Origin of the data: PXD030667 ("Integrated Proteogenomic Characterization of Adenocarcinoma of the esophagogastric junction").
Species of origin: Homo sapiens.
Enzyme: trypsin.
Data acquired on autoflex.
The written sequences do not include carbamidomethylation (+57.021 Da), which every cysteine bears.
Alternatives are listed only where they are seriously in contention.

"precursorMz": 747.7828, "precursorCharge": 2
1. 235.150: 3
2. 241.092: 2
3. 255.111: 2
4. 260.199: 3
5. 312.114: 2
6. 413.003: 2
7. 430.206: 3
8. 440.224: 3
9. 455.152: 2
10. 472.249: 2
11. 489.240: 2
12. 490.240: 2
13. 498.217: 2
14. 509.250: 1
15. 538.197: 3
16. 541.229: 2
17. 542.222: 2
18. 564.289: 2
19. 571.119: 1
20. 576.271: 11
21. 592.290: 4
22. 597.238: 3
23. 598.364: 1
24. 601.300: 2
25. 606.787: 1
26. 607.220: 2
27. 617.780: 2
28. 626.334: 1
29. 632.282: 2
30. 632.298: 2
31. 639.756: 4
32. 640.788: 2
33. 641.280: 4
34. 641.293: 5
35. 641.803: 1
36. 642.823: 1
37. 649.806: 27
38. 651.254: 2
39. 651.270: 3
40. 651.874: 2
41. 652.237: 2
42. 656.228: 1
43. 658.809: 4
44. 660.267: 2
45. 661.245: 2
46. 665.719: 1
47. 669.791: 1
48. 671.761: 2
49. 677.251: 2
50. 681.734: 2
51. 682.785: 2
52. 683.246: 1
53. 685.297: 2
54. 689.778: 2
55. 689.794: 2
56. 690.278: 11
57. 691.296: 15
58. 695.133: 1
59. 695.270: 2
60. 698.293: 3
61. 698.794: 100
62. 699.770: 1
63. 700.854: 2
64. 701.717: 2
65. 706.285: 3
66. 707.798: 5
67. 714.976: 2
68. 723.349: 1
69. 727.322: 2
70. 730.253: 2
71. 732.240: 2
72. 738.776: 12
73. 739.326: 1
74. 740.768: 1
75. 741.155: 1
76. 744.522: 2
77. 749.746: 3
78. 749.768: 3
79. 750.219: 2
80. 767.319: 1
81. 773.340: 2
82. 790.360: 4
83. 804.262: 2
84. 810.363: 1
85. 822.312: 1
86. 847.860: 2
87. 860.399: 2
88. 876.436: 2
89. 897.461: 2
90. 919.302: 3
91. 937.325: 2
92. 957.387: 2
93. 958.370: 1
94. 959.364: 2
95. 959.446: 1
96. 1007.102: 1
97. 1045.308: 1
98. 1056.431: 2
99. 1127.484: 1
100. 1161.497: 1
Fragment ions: 698.794: precursor-H3PO4^2 | 691.296: y6 | 738.776: precursor-H2O^2 | 690.278: y11^2 | 576.271: y5 | 641.280: y11-H3PO4^2 | 790.360: y7 | 538.197: b4 | 440.224: b4-H3PO4 | 919.302: b7 | 430.206: y8-H3PO4^2 | 706.285: b6-H3PO4 | 773.340: y7-NH3 | 255.111: b2-NH3 | 489.240: y4 | 804.262: b6 | 1056.431: y9 | 607.220: b5-H3PO4
Proposed peptide: DRS(ph)VS(ph)VDSGEQR
Posterior probability: 99%
Modified residues: phosphorylation on S3 and phosphorylation on S5
Calculated monoisotopic mass: 1493.5549 Da
Precursor error: -2.6 ppm
Matched intensity: 50%
Species: Homo sapiens
Precursor neutral mass: 1493.551 Da
Residues whose order the peaks leave open: R2-S3, G9-R12